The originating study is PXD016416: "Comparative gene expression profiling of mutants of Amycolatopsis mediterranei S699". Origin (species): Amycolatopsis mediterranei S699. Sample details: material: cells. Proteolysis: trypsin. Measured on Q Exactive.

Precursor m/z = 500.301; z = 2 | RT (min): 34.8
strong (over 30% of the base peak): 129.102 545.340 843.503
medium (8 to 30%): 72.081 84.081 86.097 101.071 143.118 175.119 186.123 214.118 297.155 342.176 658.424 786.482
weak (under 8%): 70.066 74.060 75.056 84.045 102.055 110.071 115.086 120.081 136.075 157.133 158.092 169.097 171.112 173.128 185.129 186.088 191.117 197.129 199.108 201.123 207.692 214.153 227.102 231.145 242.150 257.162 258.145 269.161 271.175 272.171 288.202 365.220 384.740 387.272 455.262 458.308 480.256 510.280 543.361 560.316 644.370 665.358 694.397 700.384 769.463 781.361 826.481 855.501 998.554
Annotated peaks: 72.08: immonium V, 84.05: immonium Q-NH3, 86.10: immonium L/I, 101.07: immonium Q, 129.10: a1, 143.12: internal-AV-CO, 158.09: y1-NH3, 171.11: internal-AV, 173.13: internal-IS-CO, 175.12: y1, 186.09: internal-GQ, 186.12: a2, 201.12: internal-IS, 214.12: b2, 214.15: internal-QI-CO, 242.15: internal-QI, 258.15: internal-SAV, 271.18: y2-NH3, 288.20: y2, 342.18: b3, 384.74: y7-H2O^2+, 387.27: y3, 455.26: b4, 458.31: y4, 545.34: y5, 658.42: y6, 769.46: y7-NH3, 786.48: y7, 826.48: y8-NH3, 843.50: y8
Match: (cam)-VGQISAVIR - high, 85%
Backbone bonds with an ion: 8 of 8; From protein: Large ribosomal subunit protein uL6 (rplF, A0A9R0NRB1); Protein's organism: Amycolatopsis mediterranei; Neutral mass: 998.587 Da; Stretches of unproven order: none